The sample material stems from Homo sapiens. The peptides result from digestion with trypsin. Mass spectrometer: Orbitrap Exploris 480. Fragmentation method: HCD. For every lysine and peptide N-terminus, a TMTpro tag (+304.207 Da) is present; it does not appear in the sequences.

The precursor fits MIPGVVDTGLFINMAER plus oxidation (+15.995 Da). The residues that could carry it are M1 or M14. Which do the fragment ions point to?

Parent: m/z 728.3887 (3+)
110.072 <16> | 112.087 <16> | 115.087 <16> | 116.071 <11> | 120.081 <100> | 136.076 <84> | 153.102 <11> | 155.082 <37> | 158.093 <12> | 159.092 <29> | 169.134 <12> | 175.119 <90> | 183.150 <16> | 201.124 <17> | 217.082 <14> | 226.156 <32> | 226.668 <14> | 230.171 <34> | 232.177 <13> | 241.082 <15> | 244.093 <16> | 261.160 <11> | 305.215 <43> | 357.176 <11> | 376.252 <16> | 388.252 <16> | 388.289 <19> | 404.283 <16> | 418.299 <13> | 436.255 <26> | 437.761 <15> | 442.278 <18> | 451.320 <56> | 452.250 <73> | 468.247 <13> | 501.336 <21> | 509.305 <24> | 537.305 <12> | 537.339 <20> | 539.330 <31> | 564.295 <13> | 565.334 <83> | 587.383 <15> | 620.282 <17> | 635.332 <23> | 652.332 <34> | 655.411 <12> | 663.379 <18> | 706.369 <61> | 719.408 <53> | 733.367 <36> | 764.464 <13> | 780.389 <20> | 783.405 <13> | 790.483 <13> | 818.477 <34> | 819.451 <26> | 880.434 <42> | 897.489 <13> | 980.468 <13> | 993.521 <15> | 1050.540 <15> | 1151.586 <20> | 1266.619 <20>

The site is M1: M[+15.9949]IPGVVDTGLFINMAER. Looking at b1 at 452.250, b2 at 565.334 and b4 at 719.408, the match is with M1, not with M14.

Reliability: 99%
Assigned peaks: imm(R-NH3) = 112.087; imm(F) = 120.081; y1-NH3 = 158.093; y1 = 175.119; whole tag = 305.215; b1 = 452.250; internal PGVVD = 468.247; b2-CH4SO = 501.336; a2 = 537.339; b2 = 565.334; y5 = 620.282; b4-CH4SO = 655.411; b4 = 719.408; y6 = 733.367; a5 = 790.483; b5 = 818.477; y7 = 880.434; y8 = 993.521; y9 = 1050.540; y10 = 1151.586; y11 = 1266.619